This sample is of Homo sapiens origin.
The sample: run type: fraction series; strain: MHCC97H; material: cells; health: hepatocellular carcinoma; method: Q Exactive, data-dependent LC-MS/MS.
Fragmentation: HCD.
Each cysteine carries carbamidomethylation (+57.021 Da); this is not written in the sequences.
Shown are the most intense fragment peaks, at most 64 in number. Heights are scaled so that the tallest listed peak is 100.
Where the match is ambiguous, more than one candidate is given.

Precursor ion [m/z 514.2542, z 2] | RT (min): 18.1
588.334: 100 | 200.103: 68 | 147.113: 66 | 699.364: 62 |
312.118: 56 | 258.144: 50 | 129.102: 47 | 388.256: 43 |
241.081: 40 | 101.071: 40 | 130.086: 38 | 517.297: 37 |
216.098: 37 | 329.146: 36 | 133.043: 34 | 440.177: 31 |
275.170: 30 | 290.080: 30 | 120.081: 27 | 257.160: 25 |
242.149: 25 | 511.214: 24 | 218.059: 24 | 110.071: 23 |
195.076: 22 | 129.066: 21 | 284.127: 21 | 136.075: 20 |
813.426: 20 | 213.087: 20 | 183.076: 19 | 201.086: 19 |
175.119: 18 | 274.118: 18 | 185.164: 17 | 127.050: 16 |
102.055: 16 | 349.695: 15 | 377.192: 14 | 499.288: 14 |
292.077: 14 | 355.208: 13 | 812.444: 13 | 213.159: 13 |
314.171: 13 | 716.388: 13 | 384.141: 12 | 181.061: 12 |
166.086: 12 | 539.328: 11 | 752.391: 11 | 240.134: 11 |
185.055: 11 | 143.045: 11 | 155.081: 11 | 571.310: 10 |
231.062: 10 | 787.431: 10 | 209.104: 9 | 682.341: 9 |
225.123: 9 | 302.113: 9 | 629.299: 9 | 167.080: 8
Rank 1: [Gln->pyro-Glu]-QEAQAELQK
Estimated probability: 99%
PTMs: cyclisation to pyroglutamate on the N-terminus
Molecular formula: C43H70N12O17
Intensity explained: 64%
From protein: Protein diaphanous homolog 2 (DIAPH2, O60879)
Explained peaks: 588.334 = y5+, 200.103 = int AQ, 147.113 = y1+, 699.364 = y6-NH3+, 312.118 = b3+, 258.144 = y2-NH3+, 129.102 = y1-H2O+, 388.256 = y3+, 241.081 = b2+, 101.071 = imm Q, 130.086 = y1-NH3+, 517.297 = y4+, 329.146 = int EAQ, 440.177 = b4+, 275.170 = y2+, 257.160 = y2-H2O+, 242.149 = int LQ, 511.214 = b5+, 284.127 = a3+, 213.087 = a2+, 183.076 = int EA-H2O, 201.086 = int EA, 102.055 = imm E, 349.695 = y6-H2O++, 499.288 = y4-H2O+, 314.171 = int AEL, 716.388 = y6+, 571.310 = y5-NH3+, 787.431 = y7+